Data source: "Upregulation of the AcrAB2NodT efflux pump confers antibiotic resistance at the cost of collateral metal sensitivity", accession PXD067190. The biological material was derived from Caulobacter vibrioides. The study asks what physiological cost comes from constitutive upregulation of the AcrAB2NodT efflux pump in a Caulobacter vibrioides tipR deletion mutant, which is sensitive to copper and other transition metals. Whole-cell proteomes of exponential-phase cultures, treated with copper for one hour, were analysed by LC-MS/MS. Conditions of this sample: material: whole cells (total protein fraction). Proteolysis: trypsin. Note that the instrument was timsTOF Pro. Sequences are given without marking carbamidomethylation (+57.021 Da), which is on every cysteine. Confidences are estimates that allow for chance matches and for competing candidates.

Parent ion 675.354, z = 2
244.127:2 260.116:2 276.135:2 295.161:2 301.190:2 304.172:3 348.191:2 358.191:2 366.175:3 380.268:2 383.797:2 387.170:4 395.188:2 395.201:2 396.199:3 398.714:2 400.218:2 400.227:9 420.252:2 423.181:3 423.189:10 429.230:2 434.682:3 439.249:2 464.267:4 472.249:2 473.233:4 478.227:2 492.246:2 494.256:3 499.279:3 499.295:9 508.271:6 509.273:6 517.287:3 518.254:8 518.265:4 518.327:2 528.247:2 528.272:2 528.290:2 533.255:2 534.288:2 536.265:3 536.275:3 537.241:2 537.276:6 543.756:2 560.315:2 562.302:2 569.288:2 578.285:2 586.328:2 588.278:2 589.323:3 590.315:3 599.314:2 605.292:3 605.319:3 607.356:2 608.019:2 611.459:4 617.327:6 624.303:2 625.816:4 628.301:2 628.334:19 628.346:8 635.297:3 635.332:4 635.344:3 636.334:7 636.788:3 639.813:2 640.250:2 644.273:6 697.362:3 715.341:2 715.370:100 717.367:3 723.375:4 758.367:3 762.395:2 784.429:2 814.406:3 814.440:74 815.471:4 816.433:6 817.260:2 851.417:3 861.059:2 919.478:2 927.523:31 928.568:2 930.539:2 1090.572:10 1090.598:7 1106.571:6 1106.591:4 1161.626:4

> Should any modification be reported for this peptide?
Nope.

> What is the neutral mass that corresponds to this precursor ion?
The m/z less the proton mass (1.00728), all multiplied by 2, is 1348.693 Da.

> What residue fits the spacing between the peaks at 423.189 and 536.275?
They sit 113.086 apart, and that matches leucine or isoleucine (L/I) (residue mass 113.084).

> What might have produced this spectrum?
TSAYLVSEVRPQ (prob. 99%)

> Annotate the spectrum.
715.370 = y6 | 814.440 = y7 | 927.523 = y8 | 423.189 = b4 | 400.227 = y3 | 499.295 = y4 | 628.346 = y5 | 1090.598 = y9 | 537.276 = y9-NH3^2+ | 617.327 = b6-H2O | 518.265 = b5-H2O | 1161.626 = y10 | 1106.591 = b10 | 464.267 = y8^2+ | 635.344 = b6 | 536.275 = b5 | 697.362 = y6-H2O | 851.417 = b8 | 472.249 = SEVR internal | 244.127 = y2 | 358.191 = y6^2+ | 398.714 = y7-H2O^2+ | 348.191 = AYL internal

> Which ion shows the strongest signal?
mz=715.370; ion=y6; description=the last 6 residues (SEVRPQ), charge 1+

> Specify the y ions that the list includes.
y2, y3, y4, y5, y6, y7, y8, y9 and y10.

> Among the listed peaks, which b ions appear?
b4, b5, b6, b8 and b10.

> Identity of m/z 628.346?
m/z 628.346 is y5: the last 5 residues (EVRPQ), charge 1+.